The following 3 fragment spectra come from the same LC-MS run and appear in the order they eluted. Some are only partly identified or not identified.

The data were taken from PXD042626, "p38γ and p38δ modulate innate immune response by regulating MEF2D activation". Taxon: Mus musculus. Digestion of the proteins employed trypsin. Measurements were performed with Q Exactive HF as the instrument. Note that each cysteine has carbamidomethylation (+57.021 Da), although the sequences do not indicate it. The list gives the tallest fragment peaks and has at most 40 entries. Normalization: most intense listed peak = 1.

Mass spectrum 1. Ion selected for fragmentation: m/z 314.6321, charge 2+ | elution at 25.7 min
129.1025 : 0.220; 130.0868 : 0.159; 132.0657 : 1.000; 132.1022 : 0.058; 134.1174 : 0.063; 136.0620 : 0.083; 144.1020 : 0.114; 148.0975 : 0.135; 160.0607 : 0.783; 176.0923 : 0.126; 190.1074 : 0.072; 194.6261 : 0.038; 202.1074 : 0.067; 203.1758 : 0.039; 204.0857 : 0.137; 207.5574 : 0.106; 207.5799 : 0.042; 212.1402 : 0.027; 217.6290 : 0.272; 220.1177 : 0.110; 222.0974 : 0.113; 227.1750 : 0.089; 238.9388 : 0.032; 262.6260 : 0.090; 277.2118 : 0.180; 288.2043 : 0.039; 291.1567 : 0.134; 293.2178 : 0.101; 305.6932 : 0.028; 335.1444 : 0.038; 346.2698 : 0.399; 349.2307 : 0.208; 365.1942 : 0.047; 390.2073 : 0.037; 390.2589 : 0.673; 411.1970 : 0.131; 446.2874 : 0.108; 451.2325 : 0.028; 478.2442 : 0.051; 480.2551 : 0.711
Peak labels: -
Candidate sequences: no confident match

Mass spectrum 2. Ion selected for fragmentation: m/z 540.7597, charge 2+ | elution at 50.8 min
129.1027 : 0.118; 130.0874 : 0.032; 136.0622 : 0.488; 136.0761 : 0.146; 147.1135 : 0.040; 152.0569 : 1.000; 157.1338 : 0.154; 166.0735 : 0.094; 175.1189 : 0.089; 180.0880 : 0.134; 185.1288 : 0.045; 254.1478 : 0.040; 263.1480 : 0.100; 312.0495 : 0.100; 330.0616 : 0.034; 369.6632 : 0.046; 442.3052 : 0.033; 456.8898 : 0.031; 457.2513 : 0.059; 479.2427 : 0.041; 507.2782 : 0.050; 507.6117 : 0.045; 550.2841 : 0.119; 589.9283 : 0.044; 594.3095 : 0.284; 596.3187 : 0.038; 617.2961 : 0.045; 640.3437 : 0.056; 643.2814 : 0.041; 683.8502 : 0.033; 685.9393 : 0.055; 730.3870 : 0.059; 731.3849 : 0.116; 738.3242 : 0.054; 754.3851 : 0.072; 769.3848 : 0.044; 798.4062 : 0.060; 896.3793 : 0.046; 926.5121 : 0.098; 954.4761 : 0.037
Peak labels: 157.1338 = a2, 175.1189 = y1, 798.4062 = y8-H3PO4, 640.3437 = y6-H3PO4, 738.3242 = y6, 896.3793 = y8, 369.6632 = y6++, 185.1288 = b2, 254.1478 = b3-H2O
Candidate sequences:
* AISAPTS(ph)PTR, probability 0.25
* AISAPT(ph)SPTR, probability 0.15

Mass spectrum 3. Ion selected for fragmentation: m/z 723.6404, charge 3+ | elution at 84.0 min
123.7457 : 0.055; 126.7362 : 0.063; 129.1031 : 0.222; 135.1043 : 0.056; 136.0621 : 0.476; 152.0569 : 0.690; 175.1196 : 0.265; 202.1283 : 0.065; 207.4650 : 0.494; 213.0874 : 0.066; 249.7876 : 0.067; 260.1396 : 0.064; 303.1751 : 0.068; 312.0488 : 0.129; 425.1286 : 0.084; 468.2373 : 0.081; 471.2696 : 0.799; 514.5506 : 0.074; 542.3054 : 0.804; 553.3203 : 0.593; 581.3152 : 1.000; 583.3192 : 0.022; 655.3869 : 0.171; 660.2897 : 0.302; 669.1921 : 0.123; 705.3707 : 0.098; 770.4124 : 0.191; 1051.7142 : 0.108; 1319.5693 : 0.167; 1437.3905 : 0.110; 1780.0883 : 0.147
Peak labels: 581.3152 = b5, 542.3054 = y5, 471.2696 = y4, 553.3203 = a5, 175.1196 = y1, 770.4124 = y7, 655.3869 = y6, 468.2373 = b4, 303.1751 = y2
Candidate sequences:
* RHSSLPT(ph)ES(ph)DEDIAPAQR, probability 0.85
Cleavages seen: 8 of 17; Protein match: AP-3 complex subunit delta-1 (Ap3d1, O54774); Location: 752-769